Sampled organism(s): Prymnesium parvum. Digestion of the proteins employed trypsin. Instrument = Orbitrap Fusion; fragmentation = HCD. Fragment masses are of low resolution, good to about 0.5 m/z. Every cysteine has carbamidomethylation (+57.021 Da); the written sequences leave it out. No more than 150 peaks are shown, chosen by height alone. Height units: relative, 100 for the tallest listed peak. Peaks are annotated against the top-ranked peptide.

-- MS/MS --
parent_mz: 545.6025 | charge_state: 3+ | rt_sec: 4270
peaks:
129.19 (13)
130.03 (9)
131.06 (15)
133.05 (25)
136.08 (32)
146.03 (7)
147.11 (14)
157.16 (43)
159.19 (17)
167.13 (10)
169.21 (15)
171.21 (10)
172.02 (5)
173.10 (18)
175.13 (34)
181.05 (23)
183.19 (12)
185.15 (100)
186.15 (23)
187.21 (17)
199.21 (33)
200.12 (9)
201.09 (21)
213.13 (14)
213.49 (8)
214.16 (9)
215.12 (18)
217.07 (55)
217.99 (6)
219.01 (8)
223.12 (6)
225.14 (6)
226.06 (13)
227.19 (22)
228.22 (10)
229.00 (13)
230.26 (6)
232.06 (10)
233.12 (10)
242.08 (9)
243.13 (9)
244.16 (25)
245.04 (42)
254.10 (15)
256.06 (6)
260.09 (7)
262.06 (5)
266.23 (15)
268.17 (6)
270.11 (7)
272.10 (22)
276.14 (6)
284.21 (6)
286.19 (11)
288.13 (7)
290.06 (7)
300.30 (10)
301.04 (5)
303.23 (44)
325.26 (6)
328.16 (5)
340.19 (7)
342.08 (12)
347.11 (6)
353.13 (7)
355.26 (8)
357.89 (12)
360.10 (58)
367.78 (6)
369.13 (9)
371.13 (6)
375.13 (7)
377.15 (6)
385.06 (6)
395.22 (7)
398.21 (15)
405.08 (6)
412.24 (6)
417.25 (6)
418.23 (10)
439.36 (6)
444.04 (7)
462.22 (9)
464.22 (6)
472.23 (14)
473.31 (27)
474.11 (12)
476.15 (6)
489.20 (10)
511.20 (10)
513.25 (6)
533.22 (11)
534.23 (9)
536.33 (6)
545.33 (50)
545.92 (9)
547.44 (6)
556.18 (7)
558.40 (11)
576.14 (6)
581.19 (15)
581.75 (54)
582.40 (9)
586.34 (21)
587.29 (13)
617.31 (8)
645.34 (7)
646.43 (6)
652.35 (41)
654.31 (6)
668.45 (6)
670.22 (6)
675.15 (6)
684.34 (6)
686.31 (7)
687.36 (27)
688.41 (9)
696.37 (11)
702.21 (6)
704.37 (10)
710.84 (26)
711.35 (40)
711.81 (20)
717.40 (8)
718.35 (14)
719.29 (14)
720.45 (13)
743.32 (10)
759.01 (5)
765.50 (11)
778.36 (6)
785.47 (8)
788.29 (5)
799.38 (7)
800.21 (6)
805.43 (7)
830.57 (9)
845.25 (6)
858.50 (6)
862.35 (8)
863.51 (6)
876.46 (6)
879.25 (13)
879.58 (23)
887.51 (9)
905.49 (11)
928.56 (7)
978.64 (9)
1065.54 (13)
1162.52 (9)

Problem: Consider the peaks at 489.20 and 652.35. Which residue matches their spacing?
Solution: Spacing 163.15 -> tyrosine (Y), residue mass 163.06.

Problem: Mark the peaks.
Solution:
ion	m/z
y1 +R	175.13
y2 +K	303.23
y3 +D	418.23
y4 +A	489.20
y5 +Y	652.35
y6 +I	765.50
y8 +VN	978.64
y9 +S	1065.54
y9^2	533.22
y10^2 +P	581.75
b2 +DE	245.04
b3 +D	360.10
y1-H2O	157.16
y2-NH3	286.19
y4-NH3	472.23
b3-H2O	342.08
a2	217.07
immonium Y	136.08

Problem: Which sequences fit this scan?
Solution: DEDLPSVNIYADKR [confident, 99%]

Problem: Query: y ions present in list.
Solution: y1, y2, y3, y4, y5, y6, y8, y9 and y10.

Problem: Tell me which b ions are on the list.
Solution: b2 and b3.